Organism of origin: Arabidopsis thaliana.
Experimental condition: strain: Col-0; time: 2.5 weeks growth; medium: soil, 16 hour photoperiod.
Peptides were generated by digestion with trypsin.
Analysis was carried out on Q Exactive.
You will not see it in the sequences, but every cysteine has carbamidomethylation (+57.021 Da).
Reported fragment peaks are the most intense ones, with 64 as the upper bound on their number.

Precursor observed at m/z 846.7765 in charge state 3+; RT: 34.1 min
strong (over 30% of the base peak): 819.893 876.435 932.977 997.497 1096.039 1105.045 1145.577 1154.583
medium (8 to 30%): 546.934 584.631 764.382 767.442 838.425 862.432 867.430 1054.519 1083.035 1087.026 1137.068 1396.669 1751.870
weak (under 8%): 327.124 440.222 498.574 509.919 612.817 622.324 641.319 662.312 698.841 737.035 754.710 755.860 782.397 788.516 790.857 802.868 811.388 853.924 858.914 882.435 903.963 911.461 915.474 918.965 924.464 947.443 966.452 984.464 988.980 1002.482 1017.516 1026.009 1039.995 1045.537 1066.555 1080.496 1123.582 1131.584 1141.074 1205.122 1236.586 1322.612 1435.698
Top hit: TSKPKPQPSDASGDNQIIEGGTVVI
Posterior probability: 0.99
Other contenders: -
Modified residues: none | Calculated mass: 2537.2973 Da | Intensity explained: 72% | Cleavages seen: 13 of 24
Matched peaks: b7 = 767.442, b10 +PSD = 1066.555, b12++ +AS = 612.817, b14 +GD = 1396.669, b14++ = 698.841, b15++ +N = 755.860, b16++ +Q = 819.893, b17 +I = 1751.870, b17++ = 876.435, b18++ +I = 932.977, b19++ +E = 997.497, b20++ +G = 1026.009, b21++ +G = 1054.519, b22++ +T = 1105.045, b23++ +V = 1154.583, b17-H2O++ = 867.430, b18-NH3++ = 924.464, b19-NH3++ = 988.980, b22-H2O++ = 1096.039, b23-H2O++ = 1145.577